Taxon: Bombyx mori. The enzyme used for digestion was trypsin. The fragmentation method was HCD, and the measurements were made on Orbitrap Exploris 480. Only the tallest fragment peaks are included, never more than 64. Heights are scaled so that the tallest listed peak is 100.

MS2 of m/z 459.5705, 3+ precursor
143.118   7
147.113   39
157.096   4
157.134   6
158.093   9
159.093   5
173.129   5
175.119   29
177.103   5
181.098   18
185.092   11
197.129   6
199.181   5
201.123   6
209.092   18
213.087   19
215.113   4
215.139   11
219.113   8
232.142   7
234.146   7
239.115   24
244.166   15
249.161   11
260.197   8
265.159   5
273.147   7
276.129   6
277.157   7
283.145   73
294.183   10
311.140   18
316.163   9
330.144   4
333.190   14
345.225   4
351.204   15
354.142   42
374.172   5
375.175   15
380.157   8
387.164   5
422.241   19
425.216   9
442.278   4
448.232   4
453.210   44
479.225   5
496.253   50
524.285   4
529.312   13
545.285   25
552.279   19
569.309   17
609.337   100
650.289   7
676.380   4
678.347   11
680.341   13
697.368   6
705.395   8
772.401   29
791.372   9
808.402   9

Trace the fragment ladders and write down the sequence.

The precursor has m/z 459.5705 and charge 3+, which gives a neutral mass of 1375.690 Da.

Beginning at water plus a proton (19.018), read the y ions from the C-terminus:
y1 147.113: +128.095 = K
y2 294.183: +147.070 = F
y3 351.204: +57.021 = G
y4 422.241: +71.037 = A
y5 569.309: +147.068 = F
y6 697.368: +128.059 = Q
Final y -> MH+: 679.33 = an open gap

b-ion ladder, read starting at the N-terminus, from a single proton (1.007):
b2 239.115: +238.108 = a gap consistent with H + T
b3 354.142: +115.027 = D
b4 453.210: +99.068 = V
b5 552.279: +99.069 = V
b6 680.341: +128.062 = Q
b7 808.402: +128.061 = Q

Sequence with mass gaps: <238.108>DVVQQFAGFK.

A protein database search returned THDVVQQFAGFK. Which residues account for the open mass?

Gap 238.108 -> TH (238.107)
Whole peptide: calculated 1375.688 Da, measured 1375.690.

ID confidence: confident, 99%
Peak assignments: y_1 (147.113), y_2 (294.183), y_3 (351.204), y_4 (422.241), y_5 (569.309), y_6 (697.368), b_2 (239.115), b_3 (354.142), b_4 (453.210), b_5 (552.279), b_6 (680.341), b_7 (808.402), y_2-NH3 (277.157), b_7-NH3 (791.372), a_4 (425.216), a_5 (524.285)